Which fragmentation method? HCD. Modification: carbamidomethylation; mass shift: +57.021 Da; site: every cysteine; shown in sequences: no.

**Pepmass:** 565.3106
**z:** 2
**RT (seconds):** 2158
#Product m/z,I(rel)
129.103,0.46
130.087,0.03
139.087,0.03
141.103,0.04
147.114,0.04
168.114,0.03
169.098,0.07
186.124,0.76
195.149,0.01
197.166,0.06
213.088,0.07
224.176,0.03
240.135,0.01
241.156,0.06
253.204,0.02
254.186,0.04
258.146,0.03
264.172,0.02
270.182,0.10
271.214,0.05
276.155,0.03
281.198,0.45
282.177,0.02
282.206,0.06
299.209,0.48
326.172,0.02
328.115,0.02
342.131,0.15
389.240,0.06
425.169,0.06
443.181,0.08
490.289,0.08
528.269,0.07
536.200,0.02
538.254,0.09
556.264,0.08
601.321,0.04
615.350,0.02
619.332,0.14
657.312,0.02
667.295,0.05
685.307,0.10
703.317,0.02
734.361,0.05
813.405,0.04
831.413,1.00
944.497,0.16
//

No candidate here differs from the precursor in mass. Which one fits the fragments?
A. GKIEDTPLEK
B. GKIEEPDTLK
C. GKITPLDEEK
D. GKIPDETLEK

GKIPDETLEK, option D. Matched b and y fragment ions: 7 for A, 5 for B, 6 for C and 10 for D.

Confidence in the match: confident, 99%
What each peak is: 147.114 -> y1, 276.155 -> y2, 389.240 -> y3, 490.289 -> y4, 619.332 -> y5, 734.361 -> y6, 831.413 -> y7, 944.497 -> y8, 186.124 -> b2, 299.209 -> b3, 129.103 -> y1-18, 130.087 -> y1-17, 258.146 -> y2-18, 601.321 -> y5-18, 813.405 -> y7-18, 168.114 -> b2-18, 169.098 -> b2-17, 281.198 -> b3-18, 271.214 -> a3, 213.088 -> internal-PD, 326.172 -> internal-IPD, 342.131 -> internal-PDE, 443.181 -> internal-PDET, 556.264 -> internal-PDETL, 685.307 -> internal-PDETLE